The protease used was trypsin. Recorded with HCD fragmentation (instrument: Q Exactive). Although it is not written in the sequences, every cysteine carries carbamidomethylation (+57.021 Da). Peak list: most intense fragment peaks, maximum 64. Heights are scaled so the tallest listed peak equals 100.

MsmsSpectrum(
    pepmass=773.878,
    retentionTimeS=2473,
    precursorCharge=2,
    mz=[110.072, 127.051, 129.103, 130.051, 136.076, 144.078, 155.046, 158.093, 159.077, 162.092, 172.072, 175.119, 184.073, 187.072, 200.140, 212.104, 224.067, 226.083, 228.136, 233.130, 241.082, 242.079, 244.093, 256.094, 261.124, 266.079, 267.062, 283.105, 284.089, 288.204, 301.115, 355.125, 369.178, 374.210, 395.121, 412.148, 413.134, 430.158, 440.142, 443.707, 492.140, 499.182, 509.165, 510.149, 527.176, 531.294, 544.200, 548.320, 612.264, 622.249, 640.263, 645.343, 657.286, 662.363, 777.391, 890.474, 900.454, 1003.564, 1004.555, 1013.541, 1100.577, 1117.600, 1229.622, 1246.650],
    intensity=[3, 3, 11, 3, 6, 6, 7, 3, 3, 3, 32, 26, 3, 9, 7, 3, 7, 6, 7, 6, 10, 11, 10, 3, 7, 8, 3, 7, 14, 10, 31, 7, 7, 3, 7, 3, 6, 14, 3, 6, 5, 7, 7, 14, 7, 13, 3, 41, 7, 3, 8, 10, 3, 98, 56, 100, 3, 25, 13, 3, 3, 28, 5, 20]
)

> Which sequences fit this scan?
NGEENIIDNPYLR
Estimated probability: 0.99

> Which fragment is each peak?
136.08	immonium Y
144.08	a2
155.05	b2-NH3
158.09	y1-NH3
159.08	int GE-CO
172.07	b2
175.12	y1
187.07	int GE
200.14	int NI-CO
212.10	int NP
226.08	int EN-H2O
228.14	int NI
233.13	int PY-CO
244.09	int EN
261.12	int PY
283.11	b3-H2O
284.09	b3-NH3
288.20	y2
301.12	b3
374.21	int PYL
412.15	b4-H2O
413.13	b4-NH3
430.16	b4
527.18	b5-NH3
531.29	y4-NH3
544.20	b5
548.32	y4
640.26	b6-NH3
645.34	y5-NH3
657.29	b6
662.36	y5
777.39	y6
890.47	y7
1003.56	y8
1100.58	y9-NH3
1117.60	y9
1229.62	y10-NH3
1246.65	y10

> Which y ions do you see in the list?
y1, y2, y4, y5, y6, y7, y8, y9 and y10.

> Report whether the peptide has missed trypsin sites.
There are none.